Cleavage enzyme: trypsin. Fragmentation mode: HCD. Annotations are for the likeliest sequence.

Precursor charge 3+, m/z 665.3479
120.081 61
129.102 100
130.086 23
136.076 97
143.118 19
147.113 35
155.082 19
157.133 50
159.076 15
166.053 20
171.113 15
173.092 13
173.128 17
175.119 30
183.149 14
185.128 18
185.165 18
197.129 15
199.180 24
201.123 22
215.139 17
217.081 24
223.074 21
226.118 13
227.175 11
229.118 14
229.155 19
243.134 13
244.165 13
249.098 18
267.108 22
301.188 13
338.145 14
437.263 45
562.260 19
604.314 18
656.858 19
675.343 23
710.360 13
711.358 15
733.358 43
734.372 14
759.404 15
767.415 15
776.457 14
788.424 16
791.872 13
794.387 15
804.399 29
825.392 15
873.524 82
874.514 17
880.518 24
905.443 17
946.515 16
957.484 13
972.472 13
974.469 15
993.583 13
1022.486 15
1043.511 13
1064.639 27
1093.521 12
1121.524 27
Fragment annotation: 147.113 y(1) +K, 776.457 y(8), 873.524 y(9) +P, 437.263 y(9)^2, 604.314 b(5), 733.358 b(6) +E, 804.399 b(7) +A, 905.443 b(8) +T, 1121.524 b(10) +SE, 129.102 y(1)-H2O, 130.086 y(1)-NH3, 201.123 y(2)-NH3, 974.469 b(9)-H2O, 1093.521 a(10), 120.081 imm(F)
Candidate: RQTFAEATSEPGLAFVAAK
Confidence: high
Other contenders: nothing close
PTMs: none
Chemical formula: C89H140N24O28
Theoretical neutral mass: 1993.0269 Da
Precursor error: -2.5 ppm
Intensity explained: 37%
Cleavages seen: 7 of 18
Measured neutral mass: 1993.022 Da
Residues the ladder does not order: R1-A5, S9-E10, G12-A18